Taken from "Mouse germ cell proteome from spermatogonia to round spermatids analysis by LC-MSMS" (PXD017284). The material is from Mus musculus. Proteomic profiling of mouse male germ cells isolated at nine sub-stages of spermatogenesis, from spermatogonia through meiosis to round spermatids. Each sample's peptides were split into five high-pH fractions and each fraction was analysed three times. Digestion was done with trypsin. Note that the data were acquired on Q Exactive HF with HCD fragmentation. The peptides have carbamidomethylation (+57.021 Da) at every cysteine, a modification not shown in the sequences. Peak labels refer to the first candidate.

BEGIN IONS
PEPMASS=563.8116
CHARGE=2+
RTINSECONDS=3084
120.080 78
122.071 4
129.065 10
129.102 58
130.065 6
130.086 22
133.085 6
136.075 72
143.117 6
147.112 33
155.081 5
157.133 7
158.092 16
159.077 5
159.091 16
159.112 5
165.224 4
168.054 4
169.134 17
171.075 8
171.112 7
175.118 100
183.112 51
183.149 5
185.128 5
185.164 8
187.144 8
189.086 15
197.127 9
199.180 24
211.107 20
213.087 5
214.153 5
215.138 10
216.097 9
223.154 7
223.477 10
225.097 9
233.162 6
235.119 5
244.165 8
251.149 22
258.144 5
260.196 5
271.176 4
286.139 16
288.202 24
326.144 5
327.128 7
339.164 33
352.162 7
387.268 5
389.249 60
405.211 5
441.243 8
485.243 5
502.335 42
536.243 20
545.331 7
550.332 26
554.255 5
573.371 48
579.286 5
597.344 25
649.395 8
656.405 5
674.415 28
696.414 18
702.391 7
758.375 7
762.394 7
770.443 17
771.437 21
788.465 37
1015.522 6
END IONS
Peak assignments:
ion	m/z
y1 +R	175.118
y2 +L	288.202
y3 +T	389.249
y4 +I	502.335
y5 +A	573.371
y6 +T	674.415
y7 +N	788.465
b2 +[-17.0265]-QV	211.107
b3 +Q	339.164
b5 +NT	554.255
y1-NH3	158.092
y2-NH3	271.176
y6-H2O	656.405
y7-H2O	770.443
y7-NH3	771.437
b5-H2O	536.243
a2	183.112
int AI-CO	157.133
int AI	185.128
int IT-CO	187.144
int IT-H2O	197.127
int IT	215.138
int NT	216.097
First choice: [-17.0265]-QVQNTAITLR
Conf.: 0.99
Modified residues: cyclisation to pyroglutamate on the N-terminus; Elemental formula: C48H83N15O16; Calculated monoisotopic mass: 1125.6142 Da; Precursor mass error: -4.9 ppm; Matched intensity: 46%; Observed mass: 1125.609 Da; Residues the ladder does not order: Q1-V2